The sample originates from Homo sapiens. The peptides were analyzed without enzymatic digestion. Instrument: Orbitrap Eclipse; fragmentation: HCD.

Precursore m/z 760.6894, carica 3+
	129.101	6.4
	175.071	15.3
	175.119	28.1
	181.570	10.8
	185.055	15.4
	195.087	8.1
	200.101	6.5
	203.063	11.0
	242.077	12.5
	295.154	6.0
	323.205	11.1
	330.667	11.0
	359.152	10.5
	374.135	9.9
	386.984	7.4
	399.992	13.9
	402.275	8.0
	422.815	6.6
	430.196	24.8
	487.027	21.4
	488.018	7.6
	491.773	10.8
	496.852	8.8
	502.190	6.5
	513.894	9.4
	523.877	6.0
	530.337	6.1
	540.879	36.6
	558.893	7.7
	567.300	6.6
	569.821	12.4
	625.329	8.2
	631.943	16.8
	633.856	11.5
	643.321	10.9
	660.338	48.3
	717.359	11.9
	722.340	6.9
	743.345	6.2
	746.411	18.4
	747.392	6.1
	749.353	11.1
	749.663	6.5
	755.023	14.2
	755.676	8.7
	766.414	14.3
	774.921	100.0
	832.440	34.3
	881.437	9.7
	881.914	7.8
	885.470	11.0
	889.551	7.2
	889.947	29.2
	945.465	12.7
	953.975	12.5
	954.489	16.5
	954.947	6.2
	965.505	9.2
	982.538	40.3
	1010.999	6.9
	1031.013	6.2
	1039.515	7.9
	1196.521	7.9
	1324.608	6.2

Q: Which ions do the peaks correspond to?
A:
774.921 y14++
660.338 y6
982.538 y9
832.440 y15++
889.947 y16++
175.119 y1
746.411 y13++
185.055 b2-H2O
175.071 a2
766.414 y14-NH3++
755.023 precursor-NH3+++
945.465 y17-NH3++
953.975 y17++
242.077 b3-H2O
569.821 y10++
633.856 y11++
203.063 b2
330.667 y6++
885.470 y8
491.773 y9++
374.135 b4
881.437 y16-NH3++
965.505 y9-NH3
625.329 y11-NH3++
195.087 internal-GH
1039.515 y19++
1010.999 y18++
502.190 b5
295.154 y2-NH3

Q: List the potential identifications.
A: DSGNQDDGPQQRPPKPGGHHR - confident